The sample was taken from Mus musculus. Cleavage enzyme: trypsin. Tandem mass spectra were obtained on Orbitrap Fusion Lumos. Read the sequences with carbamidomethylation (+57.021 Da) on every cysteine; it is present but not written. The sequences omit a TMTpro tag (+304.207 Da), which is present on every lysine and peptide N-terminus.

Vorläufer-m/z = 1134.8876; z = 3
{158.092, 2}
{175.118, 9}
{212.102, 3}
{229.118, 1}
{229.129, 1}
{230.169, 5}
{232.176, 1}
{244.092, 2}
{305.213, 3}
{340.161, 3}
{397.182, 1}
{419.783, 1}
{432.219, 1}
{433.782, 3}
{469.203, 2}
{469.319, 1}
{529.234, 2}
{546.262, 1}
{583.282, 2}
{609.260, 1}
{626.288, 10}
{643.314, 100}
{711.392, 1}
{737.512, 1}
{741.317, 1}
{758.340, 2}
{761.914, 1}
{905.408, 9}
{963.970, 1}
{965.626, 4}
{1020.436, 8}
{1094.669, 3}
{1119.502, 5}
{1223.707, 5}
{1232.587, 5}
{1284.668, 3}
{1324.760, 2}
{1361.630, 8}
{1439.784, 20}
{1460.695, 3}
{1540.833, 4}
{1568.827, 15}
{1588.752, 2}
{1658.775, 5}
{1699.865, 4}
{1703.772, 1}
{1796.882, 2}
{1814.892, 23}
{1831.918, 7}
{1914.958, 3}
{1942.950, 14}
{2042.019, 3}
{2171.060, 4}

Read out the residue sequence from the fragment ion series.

The precursor at m/z 1134.8876, charge 3+, has a neutral mass of 3401.641 Da.

Here is the y series, read from the C-terminus and starting from water plus a proton (19.018):
y1 175.118: +156.100 = R
y3 432.219: +257.101 = maybe A + W, or C(+57.02) + P, or E + Q; order not shown
y4 546.262: +114.043 = N
y5 643.314: +97.052 = P
y6 758.340: +115.026 = D
y7 905.408: +147.068 = F
y8 1020.436: +115.028 = D
y9 1119.502: +99.066 = V
y10 1232.587: +113.085 = L/I
y11 1361.630: +129.043 = E
y12 1460.695: +99.065 = V
y13 1588.752: +128.057 = Q
y14 1703.772: +115.020 = D
The gap from the last y ion to the whole peptide (MH+) is 1698.88, which corresponds to an unresolved gap

The b-ion series, read from the N-terminus, with a start of 1.007 (one proton):
b1 737.512: +736.505 = K(+304.21) with the terminal +304.21
b3 965.626: +228.114 = maybe D + L/I, or E + V; order not shown
b4 1094.669: +129.043 = E
b5 1223.707: +129.038 = E
b6 1324.760: +101.053 = T
b7 1439.784: +115.024 = D
b8 1568.827: +129.043 = E
b9 1699.865: +131.038 = M
b10 1814.892: +115.027 = D
b11 1942.950: +128.058 = Q
b12 2042.019: +99.069 = V
b13 2171.060: +129.041 = E

Reading, N- to C-terminus: K[228.114]EETDEMDQVELVDFDPN[257.101]R (unresolved stretches are given as masses). L stands for leucine or isoleucine, which have the same mass.

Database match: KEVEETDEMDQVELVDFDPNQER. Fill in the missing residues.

EV accounts for the 228.114 gap (calc. 228.111).
QE accounts for the 257.101 gap (calc. 257.101).
Calculated mass 3401.643 Da; observed 3401.641 Da.

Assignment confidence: 0.99
Fragment matches:
mz,ion
643.314,y5
1814.892,b10
1439.784,b7
1568.827,b8
1942.950,b11
626.288,y5-NH3
905.408,y7
175.118,y1
1361.630,y11
1020.436,y8
1119.502,y9
1223.707,b5
1232.587,y10
965.626,b3
1540.833,a8
1699.865,b9
2171.060,b13
1094.669,b4
1914.958,a11
1460.695,y12
340.161,int PNQ
2042.019,b12
305.213,intact tag
433.782,b2 2+
212.102,int PN
1324.760,b6
469.203,int PNQE
1796.882,b10-H2O
158.092,y1-NH3
529.234,y4-NH3
758.340,y6
244.092,int DQ
1588.752,y13
711.392,b7-H2O 2+
1703.772,y14
741.317,y6-NH3
432.219,y3
229.118,int EV
737.512,b1
546.262,y4